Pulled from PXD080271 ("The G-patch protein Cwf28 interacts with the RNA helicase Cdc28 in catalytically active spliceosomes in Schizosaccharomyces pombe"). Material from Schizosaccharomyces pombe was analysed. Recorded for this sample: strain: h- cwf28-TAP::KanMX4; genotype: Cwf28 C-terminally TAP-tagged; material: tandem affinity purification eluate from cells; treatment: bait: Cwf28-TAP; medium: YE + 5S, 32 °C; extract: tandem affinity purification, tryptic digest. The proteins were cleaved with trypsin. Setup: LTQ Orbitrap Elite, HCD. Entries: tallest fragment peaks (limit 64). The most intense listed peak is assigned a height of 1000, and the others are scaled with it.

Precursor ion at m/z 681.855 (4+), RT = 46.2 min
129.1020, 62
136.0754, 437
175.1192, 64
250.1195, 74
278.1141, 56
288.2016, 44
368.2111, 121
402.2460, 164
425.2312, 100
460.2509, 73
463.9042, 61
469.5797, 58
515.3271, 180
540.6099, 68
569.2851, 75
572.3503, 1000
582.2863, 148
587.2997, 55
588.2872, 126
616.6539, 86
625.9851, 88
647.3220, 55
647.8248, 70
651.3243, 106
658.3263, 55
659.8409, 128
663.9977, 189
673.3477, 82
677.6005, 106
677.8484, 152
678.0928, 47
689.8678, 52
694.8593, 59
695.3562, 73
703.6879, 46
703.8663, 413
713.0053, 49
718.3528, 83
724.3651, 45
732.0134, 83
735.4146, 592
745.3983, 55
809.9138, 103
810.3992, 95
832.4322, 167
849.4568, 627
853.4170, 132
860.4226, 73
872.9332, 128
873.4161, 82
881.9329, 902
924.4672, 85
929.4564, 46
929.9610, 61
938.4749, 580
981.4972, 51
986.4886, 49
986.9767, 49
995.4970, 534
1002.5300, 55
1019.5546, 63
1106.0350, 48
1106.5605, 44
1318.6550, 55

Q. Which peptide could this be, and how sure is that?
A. KETEVHEKPSQLPDSGLNYGLNIR
Assignment confidence: very strong, 99%

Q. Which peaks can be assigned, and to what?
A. immonium Y 136.08; y1 175.12; int. NY-CO 250.12; int. NY 278.11; y2 288.20; y6 2+ 368.21; y3 402.25; y7 2+ 425.23; b12 3+ 469.58; y4 515.33; b15 3+ 569.29; y5 572.35; b5 587.30; b16 3+ 588.29; b17 3+ 625.99; b11 2+ 647.32; b11 2+ 13C 647.82; y12-NH3 2+ 651.32; y12 2+ 659.84; b18 3+ 664.00; parent-NH3 4+ 677.60; parent-NH3 4+ 13C 677.85; parent-NH3 4+ 13C2 678.09; b12-H2O 2+ 694.86; b12-NH3 2+ 695.36; b12 2+ 703.87; b19 3+ 718.35; b6 724.37; y6 735.41; b14 2+ 809.91; y7-NH3 832.43; y7 849.46; b16-H2O 2+ 872.93; b16-NH3 2+ 873.42; b16 2+ 881.93; b17-NH3 2+ 929.96; b17 2+ 938.47; b8 981.50; b18-H2O 2+ 986.49; b18-NH3 2+ 986.98; b18 2+ 995.50; y9-NH3 1002.53; y9 1019.55